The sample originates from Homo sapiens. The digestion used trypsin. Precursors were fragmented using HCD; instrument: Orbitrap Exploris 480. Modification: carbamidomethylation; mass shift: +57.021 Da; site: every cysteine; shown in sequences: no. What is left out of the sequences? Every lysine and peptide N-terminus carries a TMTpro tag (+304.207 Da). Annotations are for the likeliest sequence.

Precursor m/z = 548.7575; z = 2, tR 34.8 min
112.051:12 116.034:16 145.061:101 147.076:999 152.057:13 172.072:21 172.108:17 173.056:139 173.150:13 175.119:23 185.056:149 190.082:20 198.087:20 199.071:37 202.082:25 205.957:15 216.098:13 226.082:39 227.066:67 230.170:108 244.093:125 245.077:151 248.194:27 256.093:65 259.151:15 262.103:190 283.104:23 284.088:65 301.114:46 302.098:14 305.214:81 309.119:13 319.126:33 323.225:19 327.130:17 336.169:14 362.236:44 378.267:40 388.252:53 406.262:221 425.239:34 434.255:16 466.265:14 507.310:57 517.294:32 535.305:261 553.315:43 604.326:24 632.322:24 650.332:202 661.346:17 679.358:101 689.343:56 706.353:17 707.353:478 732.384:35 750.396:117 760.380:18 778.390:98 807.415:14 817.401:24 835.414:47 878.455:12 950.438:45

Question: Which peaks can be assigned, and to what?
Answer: 147.08 -> y1, 262.10 -> y2, 319.13 -> y3, 406.26 -> b1, 535.31 -> b2, 650.33 -> b3, 707.35 -> b4, 778.39 -> b5, 835.41 -> b6, 950.44 -> b7, 244.09 -> y2-H2O, 245.08 -> y2-NH3, 301.11 -> y3-H2O, 302.10 -> y3-NH3, 517.29 -> b2-H2O, 632.32 -> b3-H2O, 689.34 -> b4-H2O, 760.38 -> b5-H2O, 817.40 -> b6-H2O, 378.27 -> a1, 507.31 -> a2, 679.36 -> a4, 750.40 -> a5, 807.42 -> a6, 145.06 -> int N[Deamidated]G-CO, 173.06 -> int N[Deamidated]G, 305.21 -> intact tag

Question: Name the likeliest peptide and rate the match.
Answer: TEN[Deamidated]GAGDQ
Reliability: high

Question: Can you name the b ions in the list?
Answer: b1, b2, b3, b4, b5, b6 and b7.

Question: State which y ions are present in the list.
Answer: y1, y2 and y3.